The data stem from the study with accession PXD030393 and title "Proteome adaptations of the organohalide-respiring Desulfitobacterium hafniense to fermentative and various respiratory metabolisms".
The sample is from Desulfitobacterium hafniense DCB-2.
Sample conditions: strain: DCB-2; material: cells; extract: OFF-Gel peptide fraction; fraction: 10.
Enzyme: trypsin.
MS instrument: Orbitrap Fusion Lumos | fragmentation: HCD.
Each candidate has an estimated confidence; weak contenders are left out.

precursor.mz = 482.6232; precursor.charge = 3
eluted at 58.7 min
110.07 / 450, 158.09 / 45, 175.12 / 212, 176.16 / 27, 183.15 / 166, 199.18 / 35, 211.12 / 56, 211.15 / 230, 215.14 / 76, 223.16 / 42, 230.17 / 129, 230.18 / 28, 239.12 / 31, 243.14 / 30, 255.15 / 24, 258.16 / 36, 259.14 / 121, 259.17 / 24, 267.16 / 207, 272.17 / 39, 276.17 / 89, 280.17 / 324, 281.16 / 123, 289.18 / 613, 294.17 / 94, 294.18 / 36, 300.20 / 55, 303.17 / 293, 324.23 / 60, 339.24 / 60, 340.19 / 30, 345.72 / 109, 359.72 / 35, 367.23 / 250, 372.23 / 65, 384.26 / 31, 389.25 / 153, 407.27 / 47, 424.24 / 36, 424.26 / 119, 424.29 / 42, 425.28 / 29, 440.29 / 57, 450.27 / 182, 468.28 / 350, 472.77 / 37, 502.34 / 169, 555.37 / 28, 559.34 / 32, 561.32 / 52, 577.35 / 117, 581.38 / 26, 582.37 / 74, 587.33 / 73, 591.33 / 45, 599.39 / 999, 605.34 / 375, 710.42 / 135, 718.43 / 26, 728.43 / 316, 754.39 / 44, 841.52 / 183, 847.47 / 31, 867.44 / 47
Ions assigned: 110.07 -> immonium H, 158.09 -> y1-NH3, 175.12 -> y1, 183.15 -> internal PL-CO, 211.12 -> internal TH-CO, 211.15 -> internal PL, 215.14 -> internal IT, 230.17 -> tag ion, 239.12 -> internal TH, 243.14 -> internal IE, 258.16 -> y2-H2O, 259.14 -> y2-NH3, 276.17 -> y2, 294.17 -> b3-H2O 2+, 300.20 -> y5 2+, 303.17 -> b3 2+, 324.23 -> internal PLI, 339.24 -> a1, 340.19 -> internal IEP, 359.72 -> b4 2+, 367.23 -> b1, 372.23 -> y3-NH3, 389.25 -> y3, 424.24 -> b5 2+, 425.28 -> internal PLIT, 440.29 -> a2, 450.27 -> b2-H2O, 468.28 -> b2, 472.77 -> b6 2+, 502.34 -> y4, 577.35 -> a3, 581.38 -> y5-H2O, 582.37 -> y5-NH3, 587.33 -> b3-H2O, 599.39 -> y5, 605.34 -> b3, 710.42 -> y6-H2O, 718.43 -> b4, 728.43 -> y6, 841.52 -> y7, 847.47 -> b5
Peptide call: [+229.1629]-HTHIEPLITR, probability 0.99
Elemental formula: C62[13C]4H109N18[15N]O17; Precursor error: +8.6 ppm; Intensity explained: 74%; Cleavages seen: 9 of 9; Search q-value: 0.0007; Residues whose order the peaks leave open: none